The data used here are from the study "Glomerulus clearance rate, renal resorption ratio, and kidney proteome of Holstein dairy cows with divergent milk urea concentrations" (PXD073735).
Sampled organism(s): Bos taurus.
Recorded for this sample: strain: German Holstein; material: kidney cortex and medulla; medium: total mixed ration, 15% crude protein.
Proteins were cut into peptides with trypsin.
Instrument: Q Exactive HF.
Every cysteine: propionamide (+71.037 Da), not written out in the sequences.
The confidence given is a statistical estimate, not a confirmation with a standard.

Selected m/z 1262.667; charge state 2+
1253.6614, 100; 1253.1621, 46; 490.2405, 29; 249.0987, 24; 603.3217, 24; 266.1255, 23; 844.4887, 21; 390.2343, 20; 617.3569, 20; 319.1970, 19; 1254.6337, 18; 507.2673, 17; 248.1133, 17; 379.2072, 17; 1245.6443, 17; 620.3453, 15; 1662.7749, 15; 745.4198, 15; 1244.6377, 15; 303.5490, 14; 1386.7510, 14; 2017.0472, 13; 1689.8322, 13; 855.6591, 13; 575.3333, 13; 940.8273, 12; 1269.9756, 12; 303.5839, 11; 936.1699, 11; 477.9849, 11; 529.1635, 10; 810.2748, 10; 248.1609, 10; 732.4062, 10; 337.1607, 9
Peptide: QHLQIQSSQSSLNEVVQNLAATK as its M+1 isotope
Probability: 90%
Modified residues: none
Monoisotopic mass: 2522.3089 Da
Share of listed intensity explained: 68%
Cleavages seen: 11 of 22
Peak identities: {"248.16": "y2 +TK", "319.20": "y3 +A", "390.23": "y4 +A", "617.36": "y6 +NL", "745.42": "y7 +Q", "844.49": "y8 +V", "1386.75": "y13", "2017.05": "y19", "266.13": "b2 +QH", "379.21": "b3 +L", "507.27": "b4 +Q", "620.35": "b5 +I", "248.11": "b2-H2O", "249.10": "b2-NH3", "490.24": "b4-NH3", "603.32": "b5-NH3", "1253.16": "parent-H2O^2", "1253.66": "parent-NH3^2"}